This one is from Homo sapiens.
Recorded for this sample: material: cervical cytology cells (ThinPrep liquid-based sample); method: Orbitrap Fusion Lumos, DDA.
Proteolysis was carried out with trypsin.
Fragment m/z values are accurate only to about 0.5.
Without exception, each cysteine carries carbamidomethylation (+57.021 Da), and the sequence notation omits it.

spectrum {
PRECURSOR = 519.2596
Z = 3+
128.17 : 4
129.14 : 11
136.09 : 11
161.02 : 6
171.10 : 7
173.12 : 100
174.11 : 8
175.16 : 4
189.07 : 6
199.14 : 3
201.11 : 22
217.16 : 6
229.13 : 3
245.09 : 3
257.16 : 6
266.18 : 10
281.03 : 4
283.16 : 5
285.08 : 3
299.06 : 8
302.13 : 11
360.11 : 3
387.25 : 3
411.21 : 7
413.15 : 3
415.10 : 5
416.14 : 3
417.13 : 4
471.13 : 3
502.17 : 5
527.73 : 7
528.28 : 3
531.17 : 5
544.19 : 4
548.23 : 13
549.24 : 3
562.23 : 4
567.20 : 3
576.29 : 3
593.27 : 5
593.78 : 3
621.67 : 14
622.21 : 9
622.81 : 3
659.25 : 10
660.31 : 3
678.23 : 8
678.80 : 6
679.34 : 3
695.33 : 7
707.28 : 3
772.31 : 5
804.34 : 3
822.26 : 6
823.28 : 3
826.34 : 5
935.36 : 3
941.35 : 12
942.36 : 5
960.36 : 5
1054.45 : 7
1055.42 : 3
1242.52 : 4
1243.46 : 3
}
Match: SIIGMIDMFHKYT (firm)
Monoisotopic mass: 1554.7575 Da
Precursor mass error: -0.3 ppm
Explained intensity: 54%
Backbone bonds with an ion: 10 of 12
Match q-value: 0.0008
Cleavage: one end was not made by the enzyme
Order not fixed by the main ion series: S1-I2, Y12-T13
What each peak is: 283.16: y2+, 411.21: y3+, 548.23: y4+, 695.33: y5+, 826.34: y6+, 941.35: y7+, 471.13: y7++, 1054.45: y8+, 527.73: y8++, 593.27: y9++, 1242.52: y10+, 621.67: y10++, 201.11: b2+, 502.17: b5+, 173.12: a2+, 678.23: y11++ or y5-NH3+, 136.09: imm. Y, 549.24: y4+ iso1, 942.36: y7+ iso1, 1055.42: y8+ iso1, 1243.46: y10+ iso1